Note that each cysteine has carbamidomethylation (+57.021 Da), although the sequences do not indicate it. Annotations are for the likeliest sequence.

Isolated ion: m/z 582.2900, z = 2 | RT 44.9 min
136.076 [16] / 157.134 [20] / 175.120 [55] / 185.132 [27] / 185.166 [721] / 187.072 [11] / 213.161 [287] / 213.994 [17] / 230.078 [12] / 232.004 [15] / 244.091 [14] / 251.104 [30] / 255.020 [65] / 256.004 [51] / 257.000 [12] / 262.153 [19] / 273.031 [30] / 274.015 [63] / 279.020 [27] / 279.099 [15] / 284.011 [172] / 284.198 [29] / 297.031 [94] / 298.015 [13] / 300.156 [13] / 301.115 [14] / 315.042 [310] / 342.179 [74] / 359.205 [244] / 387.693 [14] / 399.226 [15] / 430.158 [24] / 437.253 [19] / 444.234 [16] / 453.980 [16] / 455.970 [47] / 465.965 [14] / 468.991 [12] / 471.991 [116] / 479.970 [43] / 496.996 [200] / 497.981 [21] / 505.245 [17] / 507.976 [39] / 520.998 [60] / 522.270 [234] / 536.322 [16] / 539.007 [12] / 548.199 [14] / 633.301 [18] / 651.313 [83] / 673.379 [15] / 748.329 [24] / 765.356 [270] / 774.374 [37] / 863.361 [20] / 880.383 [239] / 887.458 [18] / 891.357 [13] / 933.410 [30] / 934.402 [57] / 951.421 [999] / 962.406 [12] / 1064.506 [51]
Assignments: {"175.120": "y1 +R", "262.153": "y2 +S", "359.205": "y3 +P", "522.270": "y4 +Y", "651.313": "y5 +E", "765.356": "y6 +N", "880.383": "y7 +D", "951.421": "y8 +A", "1064.506": "y9 +I", "213.161": "b2 +VI", "284.198": "b3 +A", "399.226": "b4 +D", "342.179": "y3-NH3", "505.245": "y4-NH3", "633.301": "y5-H2O", "748.329": "y6-NH3", "863.361": "y7-NH3", "933.410": "y8-H2O", "934.402": "y8-NH3", "185.166": "a2", "187.072": "int. AD", "230.078": "int. DN", "300.156": "int. IAD", "301.115": "int. ADN", "430.158": "int. ADNE", "136.076": "immonium Y"}
Call: VIADNEYPSR
Match confidence: 0.99
Modifications: none
Backbone bonds with an ion: 9 of 9
Protein: Synaptobrevin homolog YKT6 (YKT6, O15498)
Organism: Homo sapiens
Order not shown by the fragments: none

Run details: Organism: Homo sapiens. Fragmented using HCD.